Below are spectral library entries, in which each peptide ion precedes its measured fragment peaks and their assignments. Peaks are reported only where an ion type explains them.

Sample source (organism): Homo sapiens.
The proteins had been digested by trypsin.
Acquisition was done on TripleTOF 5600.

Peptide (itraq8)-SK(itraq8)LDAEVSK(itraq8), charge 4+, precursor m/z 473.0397
305.21 (418) "cleaved tag"
392.24 (104) "b1"
412.77 (237) "b2++"
451.32 (999) "y1"
469.32 (89) "b3++"
526.83 (297) "b4++"
538.35 (672) "y2"
562.35 (261) "b5++"
637.42 (90) "y3"
Chance of being right: 99%

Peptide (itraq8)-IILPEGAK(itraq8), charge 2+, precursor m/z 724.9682
305.21 (276) "cleaved tag"
390.30 (171) "a1"
418.29 (999) "b1"
451.32 (250) "y1"
522.35 (66) "y2"
531.38 (391) "b2"
579.36 (184) "y3"
644.46 (377) "b3"
716.44 (44) "precursor-NH3++"
805.47 (645) "y5"
918.54 (92) "y6"
980.59 (26) "b7-H2O"
1031.62 (92) "y7"
Chance of being right: 90%